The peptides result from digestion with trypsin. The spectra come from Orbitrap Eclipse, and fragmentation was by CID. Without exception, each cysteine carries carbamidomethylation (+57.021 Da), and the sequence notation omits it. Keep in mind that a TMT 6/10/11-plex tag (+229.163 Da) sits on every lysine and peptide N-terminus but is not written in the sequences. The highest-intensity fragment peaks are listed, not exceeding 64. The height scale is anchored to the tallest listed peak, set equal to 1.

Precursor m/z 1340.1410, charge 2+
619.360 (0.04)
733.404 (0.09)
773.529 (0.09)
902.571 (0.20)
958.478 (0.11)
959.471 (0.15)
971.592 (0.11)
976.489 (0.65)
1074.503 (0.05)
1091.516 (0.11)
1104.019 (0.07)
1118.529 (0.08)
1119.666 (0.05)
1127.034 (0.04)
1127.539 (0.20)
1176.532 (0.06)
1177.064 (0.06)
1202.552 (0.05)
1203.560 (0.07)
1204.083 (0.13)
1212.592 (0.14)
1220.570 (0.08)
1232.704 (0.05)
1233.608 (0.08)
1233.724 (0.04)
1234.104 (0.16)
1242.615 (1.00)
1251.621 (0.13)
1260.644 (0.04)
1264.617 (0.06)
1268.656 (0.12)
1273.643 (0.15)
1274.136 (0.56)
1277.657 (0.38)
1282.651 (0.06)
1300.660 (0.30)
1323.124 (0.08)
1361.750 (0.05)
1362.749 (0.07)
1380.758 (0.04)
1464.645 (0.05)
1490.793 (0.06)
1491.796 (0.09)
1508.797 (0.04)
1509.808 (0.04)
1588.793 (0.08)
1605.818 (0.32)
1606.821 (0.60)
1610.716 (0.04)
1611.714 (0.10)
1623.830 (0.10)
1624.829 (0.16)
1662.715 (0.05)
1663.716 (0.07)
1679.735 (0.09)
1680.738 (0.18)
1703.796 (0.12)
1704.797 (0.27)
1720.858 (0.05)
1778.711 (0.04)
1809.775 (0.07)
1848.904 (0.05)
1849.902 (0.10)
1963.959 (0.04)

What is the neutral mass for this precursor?
First m/z − 1.00728, then × 2: 2678.267 Da.

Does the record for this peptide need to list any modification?
Yes. Modification list: phosphorylation on S5.

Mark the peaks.
619.36 y3; 733.40 y4; 976.49 y6; 1091.52 y7; 1220.57 y8; 1610.72 y11; 773.53 b3; 902.57 b4; 1703.80 b10; 958.48 y6-H2O; 959.47 y6-NH3; 1202.55 y8-H2O; 1679.74 y12-H3PO4; 1127.03 y15-H3PO4²⁺; 971.59 b5-H3PO4; 1232.70 b7-H3PO4; 1361.75 b8-H3PO4; 1490.79 b9-H3PO4; 1605.82 b10-H3PO4; 1848.90 b12-H3PO4; 1203.56 y8-H2O M+1; 1362.75 b8-H3PO4 M+1; 1491.80 b9-H3PO4 M+1; 1606.82 b10-H3PO4 M+1; 1849.90 b12-H3PO4 M+1

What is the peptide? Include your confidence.
VSKES[Phospho]FNEEDNENNEK
ID confidence: 99%
Could also be: none in contention

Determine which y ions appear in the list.
y3, y4, y6, y7, y8 and y11.

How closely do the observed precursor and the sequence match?
The m/z should be 1340.1413 in theory, so the error is -0.3 ppm.

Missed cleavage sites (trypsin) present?
1 missed: after K3.

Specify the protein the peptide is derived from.
Repetitive organellar protein (ROPE, O96133), residues 19 to 34.